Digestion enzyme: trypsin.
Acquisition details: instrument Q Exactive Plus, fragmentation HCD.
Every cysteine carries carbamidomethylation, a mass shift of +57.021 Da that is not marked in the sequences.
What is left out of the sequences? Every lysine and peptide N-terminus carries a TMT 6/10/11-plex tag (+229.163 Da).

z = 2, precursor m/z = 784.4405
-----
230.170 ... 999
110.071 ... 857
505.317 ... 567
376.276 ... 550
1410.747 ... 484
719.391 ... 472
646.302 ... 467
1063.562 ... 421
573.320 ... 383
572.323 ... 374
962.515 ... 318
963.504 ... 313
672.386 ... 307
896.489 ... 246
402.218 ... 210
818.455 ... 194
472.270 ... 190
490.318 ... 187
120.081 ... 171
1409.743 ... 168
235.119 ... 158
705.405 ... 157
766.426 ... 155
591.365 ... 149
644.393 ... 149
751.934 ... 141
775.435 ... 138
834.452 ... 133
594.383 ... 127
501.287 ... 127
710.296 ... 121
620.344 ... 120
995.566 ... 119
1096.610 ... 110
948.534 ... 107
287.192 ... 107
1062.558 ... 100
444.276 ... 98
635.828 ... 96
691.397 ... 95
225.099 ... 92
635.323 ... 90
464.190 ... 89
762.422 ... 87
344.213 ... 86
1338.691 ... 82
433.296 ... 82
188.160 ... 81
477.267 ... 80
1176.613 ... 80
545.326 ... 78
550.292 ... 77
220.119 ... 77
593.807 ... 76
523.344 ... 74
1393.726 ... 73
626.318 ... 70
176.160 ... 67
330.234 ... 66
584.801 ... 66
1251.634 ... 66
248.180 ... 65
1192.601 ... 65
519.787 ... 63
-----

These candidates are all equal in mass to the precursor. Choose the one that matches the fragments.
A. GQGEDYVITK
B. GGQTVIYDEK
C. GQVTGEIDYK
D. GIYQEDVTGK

B

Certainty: 99%
Fragment ions:
mz,ion
230.170,intact tag
287.192,b1
344.213,b2
376.276,y1
444.276,a3
472.270,b3
477.267,int(TVIY)
505.317,y2
545.326,a4
573.320,b4
620.344,y3
644.393,a5
672.386,b5
775.435,p-H2O++
896.489,y5
948.534,b7
995.566,y6
1063.562,b8
1096.610,y7
1192.601,b9